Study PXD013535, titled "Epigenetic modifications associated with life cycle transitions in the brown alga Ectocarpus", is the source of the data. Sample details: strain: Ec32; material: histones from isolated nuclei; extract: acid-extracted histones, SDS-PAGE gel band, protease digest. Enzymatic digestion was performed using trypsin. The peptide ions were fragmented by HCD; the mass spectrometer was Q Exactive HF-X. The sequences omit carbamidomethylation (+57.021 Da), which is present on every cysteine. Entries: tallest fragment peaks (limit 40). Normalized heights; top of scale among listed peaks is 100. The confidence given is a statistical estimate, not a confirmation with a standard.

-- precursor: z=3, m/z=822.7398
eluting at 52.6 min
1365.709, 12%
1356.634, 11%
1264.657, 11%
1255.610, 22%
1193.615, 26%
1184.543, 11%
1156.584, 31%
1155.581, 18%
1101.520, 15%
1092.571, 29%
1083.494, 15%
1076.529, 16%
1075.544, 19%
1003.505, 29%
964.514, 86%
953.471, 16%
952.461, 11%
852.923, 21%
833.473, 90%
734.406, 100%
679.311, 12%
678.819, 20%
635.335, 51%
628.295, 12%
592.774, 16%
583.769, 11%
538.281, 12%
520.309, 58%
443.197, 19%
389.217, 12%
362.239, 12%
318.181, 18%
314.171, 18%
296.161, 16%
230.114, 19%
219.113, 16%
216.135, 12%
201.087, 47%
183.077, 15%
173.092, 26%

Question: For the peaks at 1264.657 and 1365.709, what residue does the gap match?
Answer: It works out to 101.052, which fits threonine (T) (residue mass 101.048).

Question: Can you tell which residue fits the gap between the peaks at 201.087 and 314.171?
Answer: Taking the difference yields 113.084, in agreement with leucine or isoleucine (L/I), residue mass 113.084.

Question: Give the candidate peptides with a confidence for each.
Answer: EALM[Oxidation]TTVHAMTATQMVVDGTSKK
Confidence: 99%

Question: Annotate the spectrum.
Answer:
734.406: y7+
833.473: y8+
964.514: y9+
520.309: y5+
635.335: y6+
201.087: b2+
1003.505: y19++
1092.571: y10+
1193.615: y11+
173.092: a2+
852.923: y16++
678.819: b13-H2O++
230.114: internal TQ
1075.544: y10-NH3+
443.197: b4-H2O+
314.171: b3+
592.774: b11-H2O++
296.161: b3-H2O+
183.077: b2-H2O+
1083.494: b10-H2O+
362.239: y3+
628.295: b12-H2O++
216.135: internal SK
1365.709: y13+
538.281: y10-NH3++
1264.657: y12+
1356.634: b13-H2O+
1184.543: b11-H2O+
952.461: b9-H2O+